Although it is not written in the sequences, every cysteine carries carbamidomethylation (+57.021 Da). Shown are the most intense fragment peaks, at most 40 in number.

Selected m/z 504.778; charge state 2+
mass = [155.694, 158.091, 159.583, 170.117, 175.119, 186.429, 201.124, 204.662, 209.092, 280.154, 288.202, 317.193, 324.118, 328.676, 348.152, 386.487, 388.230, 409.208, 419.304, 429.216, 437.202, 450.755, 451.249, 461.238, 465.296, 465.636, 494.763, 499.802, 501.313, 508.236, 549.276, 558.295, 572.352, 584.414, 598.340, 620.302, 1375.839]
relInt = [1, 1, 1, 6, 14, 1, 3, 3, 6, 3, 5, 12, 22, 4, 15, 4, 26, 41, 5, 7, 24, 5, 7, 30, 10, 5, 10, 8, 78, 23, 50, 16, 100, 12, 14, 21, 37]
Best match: [Gln->pyro-Glu]-QPDLALAAAR - 99%
Modified residues: cyclisation to pyroglutamate on the N-terminus | Explained intensity: 55% | Bonds covered: 7 of 9 | Residues the ladder does not order: Q1-P2
Interpreted peaks: 175.119: y1; 317.193: y3; 388.230: y4; 501.313: y5; 572.352: y6; 209.092: b2; 324.118: b3; 437.202: b4; 508.236: b5; 158.091: y1-NH3; 409.208: a4

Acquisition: Material from Physcomitrium patens was analysed. Cleaved with trypsin. Mass spectrometer: LTQ Orbitrap Velos.